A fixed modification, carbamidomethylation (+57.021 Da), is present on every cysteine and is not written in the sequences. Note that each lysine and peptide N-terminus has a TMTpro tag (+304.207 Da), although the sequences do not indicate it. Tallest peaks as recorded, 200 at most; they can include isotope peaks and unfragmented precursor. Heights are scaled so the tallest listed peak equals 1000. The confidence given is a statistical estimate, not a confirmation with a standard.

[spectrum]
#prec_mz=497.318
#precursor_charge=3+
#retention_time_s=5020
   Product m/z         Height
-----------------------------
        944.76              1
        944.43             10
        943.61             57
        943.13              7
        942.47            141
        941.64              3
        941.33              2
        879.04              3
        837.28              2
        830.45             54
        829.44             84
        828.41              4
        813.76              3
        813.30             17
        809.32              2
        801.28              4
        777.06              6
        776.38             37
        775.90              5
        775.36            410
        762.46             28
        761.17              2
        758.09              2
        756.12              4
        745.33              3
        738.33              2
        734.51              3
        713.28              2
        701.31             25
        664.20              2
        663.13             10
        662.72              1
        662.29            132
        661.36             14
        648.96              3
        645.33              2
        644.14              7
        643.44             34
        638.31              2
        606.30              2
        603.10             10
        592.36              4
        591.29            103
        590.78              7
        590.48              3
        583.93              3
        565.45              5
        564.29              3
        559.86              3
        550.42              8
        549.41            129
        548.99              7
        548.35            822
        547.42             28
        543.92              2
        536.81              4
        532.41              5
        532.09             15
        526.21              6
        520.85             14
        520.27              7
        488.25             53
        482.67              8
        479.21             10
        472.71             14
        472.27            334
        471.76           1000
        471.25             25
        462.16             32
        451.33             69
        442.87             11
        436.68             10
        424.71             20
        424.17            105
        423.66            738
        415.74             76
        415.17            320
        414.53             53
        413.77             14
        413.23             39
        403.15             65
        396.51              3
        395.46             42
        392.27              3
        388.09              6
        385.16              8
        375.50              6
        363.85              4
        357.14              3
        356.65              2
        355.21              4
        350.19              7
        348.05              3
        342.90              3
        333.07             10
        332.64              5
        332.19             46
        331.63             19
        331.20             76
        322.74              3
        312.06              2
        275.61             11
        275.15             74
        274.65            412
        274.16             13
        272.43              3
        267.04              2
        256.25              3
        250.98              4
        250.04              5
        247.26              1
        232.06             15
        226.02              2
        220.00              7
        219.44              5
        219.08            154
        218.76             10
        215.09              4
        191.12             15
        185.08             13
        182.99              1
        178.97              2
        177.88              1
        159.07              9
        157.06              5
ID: LGPAWLPK
Reliability: 0.99
Monoisotopic mass: 1488.9314 Da
Matched intensity: 49%
Protein match: TNT domain-containing protein (KY5_7796, A0A291QMU7)
Measured neutral mass: 1488.932 Da
Explained peaks: 274.65 (y2(2+)), 331.20 (y3(2+)), 415.17 (b5(2+)), 424.17 (y4(2+)), 451.33 (y1), 471.76 (b6(2+)), 548.35 (y2), 829.44 (b5), 830.45 (b5 isotope), 942.47 (b6)

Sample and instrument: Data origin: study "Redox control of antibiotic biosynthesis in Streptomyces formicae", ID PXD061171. Sample source (organism): Streptomyces formicae. Experimental condition: material: whole-cell biomass; medium: SFM agar; time: 5 days growth. The proteins were cleaved with trypsin. For these measurements the instrument was Orbitrap Eclipse and fragmentation was done by CID. Expect fragment mass errors of up to 0.5 m/z.